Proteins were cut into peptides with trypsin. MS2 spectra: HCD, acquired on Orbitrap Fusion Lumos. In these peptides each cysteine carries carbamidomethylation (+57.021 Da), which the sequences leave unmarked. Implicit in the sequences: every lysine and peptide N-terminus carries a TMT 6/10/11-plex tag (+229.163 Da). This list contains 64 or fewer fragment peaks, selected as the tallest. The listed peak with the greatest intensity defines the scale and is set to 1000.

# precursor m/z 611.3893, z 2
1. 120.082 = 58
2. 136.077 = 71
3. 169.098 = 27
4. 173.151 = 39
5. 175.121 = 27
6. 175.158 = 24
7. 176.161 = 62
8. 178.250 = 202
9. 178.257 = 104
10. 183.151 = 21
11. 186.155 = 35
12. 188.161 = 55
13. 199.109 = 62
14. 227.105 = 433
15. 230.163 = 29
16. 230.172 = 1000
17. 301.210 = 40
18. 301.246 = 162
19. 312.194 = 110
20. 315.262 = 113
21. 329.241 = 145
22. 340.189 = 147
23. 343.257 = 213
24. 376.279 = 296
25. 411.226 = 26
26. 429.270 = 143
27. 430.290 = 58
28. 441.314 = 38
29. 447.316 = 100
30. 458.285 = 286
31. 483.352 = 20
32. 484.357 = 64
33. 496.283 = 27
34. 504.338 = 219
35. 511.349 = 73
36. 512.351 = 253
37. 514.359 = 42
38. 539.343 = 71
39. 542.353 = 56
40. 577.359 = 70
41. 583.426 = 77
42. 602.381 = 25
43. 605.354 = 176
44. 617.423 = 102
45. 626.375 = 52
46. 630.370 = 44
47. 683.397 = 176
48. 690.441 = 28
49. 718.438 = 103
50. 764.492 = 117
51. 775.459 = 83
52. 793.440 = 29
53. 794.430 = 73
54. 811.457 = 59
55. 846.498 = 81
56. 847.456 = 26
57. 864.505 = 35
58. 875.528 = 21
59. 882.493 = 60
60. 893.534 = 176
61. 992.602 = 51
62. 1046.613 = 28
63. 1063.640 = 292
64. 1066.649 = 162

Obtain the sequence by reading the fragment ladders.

Precursor record: m/z 611.3893 | charge 2+ | neutral mass 1220.764 Da.

Reading from the C-terminal end, the y series starts at water plus a proton (19.018):
y1 376.279: +357.261 = K(+229.16)
y2 447.316: +71.037 = A
y3 504.338: +57.022 = G
y4 617.423: +113.085 = L/I
y5 764.492: +147.069 = F
y6 893.534: +129.042 = E
Step from the last y ion to MH+: 328.24 = V with the terminal +229.16

b series from the N-terminal end, starting value H+ (1.007):
b1 329.241: +328.234 = V with the terminal +229.16
b2 458.285: +129.044 = E
b3 605.354: +147.069 = F
b4 718.438: +113.084 = L/I
b5 775.459: +57.021 = G
b6 846.498: +71.039 = A
Subtract the last b ion from the whole peptide (MH+, less water): 357.26 = K(+229.16)

The peptide comes out as VEFLGAK, calculated mass 1220.753 Da. The mass differences alone cannot distinguish L from I.

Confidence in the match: secure, 99%
Fragment ions: 120.08 [imm. F], 230.17 [tag ion], 301.25 [a1], 329.24 [b1], 376.28 [y1], 430.29 [a2], 447.32 [y2], 458.29 [b2], 504.34 [y3], 577.36 [a3], 602.38 [p-H2O^2+], 605.35 [b3], 617.42 [y4], 690.44 [a4], 718.44 [b4], 764.49 [y5], 775.46 [b5], 846.50 [b6], 875.53 [y6-H2O], 893.53 [y6]